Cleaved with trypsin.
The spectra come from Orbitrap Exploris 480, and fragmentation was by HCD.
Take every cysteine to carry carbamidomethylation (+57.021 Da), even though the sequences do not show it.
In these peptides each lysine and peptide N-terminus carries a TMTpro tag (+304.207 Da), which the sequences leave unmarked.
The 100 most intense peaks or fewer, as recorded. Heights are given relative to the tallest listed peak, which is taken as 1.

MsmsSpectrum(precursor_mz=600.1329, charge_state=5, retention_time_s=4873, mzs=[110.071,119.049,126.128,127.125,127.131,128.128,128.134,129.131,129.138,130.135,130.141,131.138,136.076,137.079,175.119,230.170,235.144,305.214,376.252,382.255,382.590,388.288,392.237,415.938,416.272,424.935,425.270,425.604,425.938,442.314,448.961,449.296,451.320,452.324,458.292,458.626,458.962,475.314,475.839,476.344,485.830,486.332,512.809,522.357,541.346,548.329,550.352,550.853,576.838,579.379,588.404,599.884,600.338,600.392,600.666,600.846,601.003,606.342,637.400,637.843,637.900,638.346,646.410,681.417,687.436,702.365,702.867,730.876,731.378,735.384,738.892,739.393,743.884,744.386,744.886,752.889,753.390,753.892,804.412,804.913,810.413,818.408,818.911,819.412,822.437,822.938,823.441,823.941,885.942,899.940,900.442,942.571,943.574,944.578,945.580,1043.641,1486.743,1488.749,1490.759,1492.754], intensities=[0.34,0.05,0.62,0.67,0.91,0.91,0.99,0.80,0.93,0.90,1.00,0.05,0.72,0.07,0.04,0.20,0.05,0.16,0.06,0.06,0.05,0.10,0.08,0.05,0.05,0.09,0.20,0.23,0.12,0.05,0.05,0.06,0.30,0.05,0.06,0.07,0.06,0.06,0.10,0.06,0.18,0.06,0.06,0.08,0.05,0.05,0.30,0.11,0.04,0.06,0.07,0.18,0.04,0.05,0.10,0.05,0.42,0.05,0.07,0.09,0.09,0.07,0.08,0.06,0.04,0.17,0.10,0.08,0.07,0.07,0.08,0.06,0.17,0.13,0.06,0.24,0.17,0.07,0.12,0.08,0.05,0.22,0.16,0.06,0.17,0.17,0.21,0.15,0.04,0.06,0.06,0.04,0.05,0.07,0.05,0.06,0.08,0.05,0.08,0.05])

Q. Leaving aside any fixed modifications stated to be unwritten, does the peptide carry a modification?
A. No modifications to list.

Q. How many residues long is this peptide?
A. It contains 17 residues.

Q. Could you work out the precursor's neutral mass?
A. Subtract 1.00728 from the m/z and multiply the result by 5: 2995.628 Da.

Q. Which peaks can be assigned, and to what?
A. 451.320 [y1], 442.314 [y2²⁺], 485.830 [y3²⁺], 550.352 [y4²⁺], 681.417 [y6²⁺], 376.252 [b1], 588.404 [b3], 637.843 [b8²⁺], 702.365 [b9²⁺], 752.889 [b10²⁺], 818.408 [b11²⁺], 899.940 [b12²⁺], 541.346 [y4-H2O²⁺], 743.884 [b10-H2O²⁺], 110.071 [Imm-H], 136.076 [Imm-Y], 305.214 [tag ion], 126.128 [reporter ion], 127.125 [reporter ion], 127.131 [reporter ion], 128.128 [reporter ion], 128.134 [reporter ion], 129.131 [reporter ion], 129.138 [reporter ion], 130.135 [reporter ion], 130.141 [reporter ion], 131.138 [reporter ion], 137.079 [Imm-Y+i], 452.324 [y1+i], 486.332 [y3²⁺+i], 550.853 [y4²⁺+i], 638.346 [b8²⁺+i], 702.867 [b9²⁺+i], 744.386 [b10-H2O²⁺+i], 744.886 [b10-H2O²⁺+2i], 753.390 [b10²⁺+i], 753.892 [b10²⁺+2i], 818.911 [b11²⁺+i], 819.412 [b11²⁺+2i], 900.442 [b12²⁺+i]

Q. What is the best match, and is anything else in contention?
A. AVIHYRDDETMYVESKK
Confidence in the match: near certain, 99%